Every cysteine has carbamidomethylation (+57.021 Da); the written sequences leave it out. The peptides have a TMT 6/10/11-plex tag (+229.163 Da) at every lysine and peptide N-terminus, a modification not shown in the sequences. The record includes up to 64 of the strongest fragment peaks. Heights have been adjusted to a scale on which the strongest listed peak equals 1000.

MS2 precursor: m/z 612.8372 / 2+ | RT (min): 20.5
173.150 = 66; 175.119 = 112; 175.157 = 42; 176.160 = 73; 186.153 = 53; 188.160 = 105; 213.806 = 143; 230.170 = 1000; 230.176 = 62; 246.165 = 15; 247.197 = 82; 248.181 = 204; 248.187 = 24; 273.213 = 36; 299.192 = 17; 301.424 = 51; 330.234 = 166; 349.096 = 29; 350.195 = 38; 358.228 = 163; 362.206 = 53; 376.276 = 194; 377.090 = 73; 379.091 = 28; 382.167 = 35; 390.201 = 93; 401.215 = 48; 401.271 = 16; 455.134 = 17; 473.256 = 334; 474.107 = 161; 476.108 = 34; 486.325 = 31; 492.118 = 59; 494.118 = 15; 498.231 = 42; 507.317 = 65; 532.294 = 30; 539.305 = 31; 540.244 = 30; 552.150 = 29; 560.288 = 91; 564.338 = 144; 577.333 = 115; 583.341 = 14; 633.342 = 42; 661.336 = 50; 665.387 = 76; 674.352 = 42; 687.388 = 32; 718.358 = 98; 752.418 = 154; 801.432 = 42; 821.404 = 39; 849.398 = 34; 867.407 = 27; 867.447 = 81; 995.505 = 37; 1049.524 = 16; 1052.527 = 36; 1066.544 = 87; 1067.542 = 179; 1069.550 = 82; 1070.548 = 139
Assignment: QDSTGMK (99%)
Molecular formula: C45[13C]8H91N11[15N]2O17S | Monoisotopic mass: 1223.6586 Da | Backbone bonds with an ion: 6 of 6 | Protein: Pleckstrin homology domain containing, family A member 5 (Plekha5, E9Q6H8) | Location: 180-186 | Order not shown by the fragments: none
Interpreted peaks: 230.17 (intact tag) | 330.23 (a1) | 358.23 (b1) | 376.28 (y1) | 473.26 (b2) | 507.32 (y2) | 532.29 (a3) | 560.29 (b3) | 564.34 (y3) | 633.34 (a4) | 661.34 (b4) | 665.39 (y4) | 718.36 (b5) | 752.42 (y5) | 821.40 (a6) | 849.40 (b6) | 867.45 (y6)

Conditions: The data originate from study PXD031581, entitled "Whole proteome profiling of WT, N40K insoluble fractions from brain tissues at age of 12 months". Organism: Mus musculus. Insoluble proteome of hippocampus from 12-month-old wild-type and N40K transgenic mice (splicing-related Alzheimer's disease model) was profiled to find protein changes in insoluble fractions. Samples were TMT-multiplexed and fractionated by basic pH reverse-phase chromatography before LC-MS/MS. Experimental condition: run type: fraction series; material: hippocampus; time: 12 months of age; extract: RIPA-insoluble fraction (8 M urea, 2% SDS); tmt mix: wild type and N40K transgenic; fraction: 35. Proteins were subjected to digestion with trypsin. Acquisition: HCD on Q Exactive HF.